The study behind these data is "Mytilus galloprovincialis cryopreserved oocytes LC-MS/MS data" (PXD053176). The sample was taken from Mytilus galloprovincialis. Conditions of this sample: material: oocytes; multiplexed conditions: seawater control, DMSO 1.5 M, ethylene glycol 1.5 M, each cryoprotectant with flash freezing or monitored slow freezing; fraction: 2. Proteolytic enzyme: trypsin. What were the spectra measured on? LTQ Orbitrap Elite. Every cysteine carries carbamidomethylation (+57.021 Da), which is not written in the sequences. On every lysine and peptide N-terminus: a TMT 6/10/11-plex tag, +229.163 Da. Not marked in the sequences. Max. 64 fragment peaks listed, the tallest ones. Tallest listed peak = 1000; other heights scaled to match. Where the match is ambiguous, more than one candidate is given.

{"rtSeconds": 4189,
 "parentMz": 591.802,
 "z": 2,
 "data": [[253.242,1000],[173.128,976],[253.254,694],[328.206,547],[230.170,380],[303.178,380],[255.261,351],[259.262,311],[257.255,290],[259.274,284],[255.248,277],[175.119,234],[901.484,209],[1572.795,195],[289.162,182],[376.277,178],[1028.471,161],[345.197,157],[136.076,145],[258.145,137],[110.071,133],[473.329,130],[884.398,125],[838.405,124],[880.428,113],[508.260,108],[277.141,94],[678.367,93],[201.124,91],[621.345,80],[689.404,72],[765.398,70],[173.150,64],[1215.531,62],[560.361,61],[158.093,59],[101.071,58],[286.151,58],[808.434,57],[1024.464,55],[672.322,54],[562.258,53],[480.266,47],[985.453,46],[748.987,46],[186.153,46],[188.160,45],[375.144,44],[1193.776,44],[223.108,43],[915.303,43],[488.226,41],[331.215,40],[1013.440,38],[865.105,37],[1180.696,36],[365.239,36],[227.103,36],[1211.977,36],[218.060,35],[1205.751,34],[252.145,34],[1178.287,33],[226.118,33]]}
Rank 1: DYLGSDQR
Probability: 0.99
Other contenders: none in contention
Modified residues: only the fixed ones
Formula: C47[13C]4H80N13[15N]O18
Monoisotopic mass: 1181.5880 Da
Share of listed intensity explained: 22%
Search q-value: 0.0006
Neutral mass: 1181.589 Da
Stretches of unproven order: none
Fragment ions:
* 175.12 = y1
* 303.18 = y2
* 562.26 = y5
* 838.41 = y7
* 345.20 = b1
* 508.26 = b2
* 621.35 = b3
* 678.37 = b4
* 765.40 = b5
* 880.43 = b6
* 158.09 = y1-NH3
* 286.15 = y2-NH3
* 480.27 = a2
* 101.07 = immonium Q
* 136.08 = immonium Y
* 230.17 = intact tag